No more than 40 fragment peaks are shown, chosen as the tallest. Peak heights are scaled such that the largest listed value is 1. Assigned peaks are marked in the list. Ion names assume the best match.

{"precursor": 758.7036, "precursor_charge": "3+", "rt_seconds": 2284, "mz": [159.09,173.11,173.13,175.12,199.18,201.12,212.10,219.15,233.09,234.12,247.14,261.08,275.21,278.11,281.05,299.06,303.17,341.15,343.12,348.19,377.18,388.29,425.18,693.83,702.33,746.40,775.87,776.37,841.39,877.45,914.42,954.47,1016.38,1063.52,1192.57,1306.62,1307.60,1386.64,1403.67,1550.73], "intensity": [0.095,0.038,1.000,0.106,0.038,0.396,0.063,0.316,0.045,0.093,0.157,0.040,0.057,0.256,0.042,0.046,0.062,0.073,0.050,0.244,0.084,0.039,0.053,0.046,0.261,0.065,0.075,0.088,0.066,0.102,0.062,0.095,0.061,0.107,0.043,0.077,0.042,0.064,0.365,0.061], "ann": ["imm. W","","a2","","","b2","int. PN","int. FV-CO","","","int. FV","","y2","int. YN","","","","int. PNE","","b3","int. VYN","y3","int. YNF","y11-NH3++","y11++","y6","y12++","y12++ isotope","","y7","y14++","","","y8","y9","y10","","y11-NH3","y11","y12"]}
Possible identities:
#1 SIFVYNFPNEWMENDIKK, probability 99%
PTMs: none; Precursor mass error: +2.8 ppm; Bonds covered: 12 of 17; Neutral mass: 2273.089 Da; Peptide ends: one end was not made by the enzyme

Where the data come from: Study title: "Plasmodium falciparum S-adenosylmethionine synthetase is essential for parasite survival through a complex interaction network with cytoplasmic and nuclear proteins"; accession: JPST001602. Sample conditions: organism: Plasmodium falciparum; strain: NF54; extract: streptavidin pull-down of biotinylated proteins; method: nanoLC-MS/MS Orbitrap Exploris 480 DDA positive mode. Protein cleavage by trypsin. Fragment ions were generated by HCD.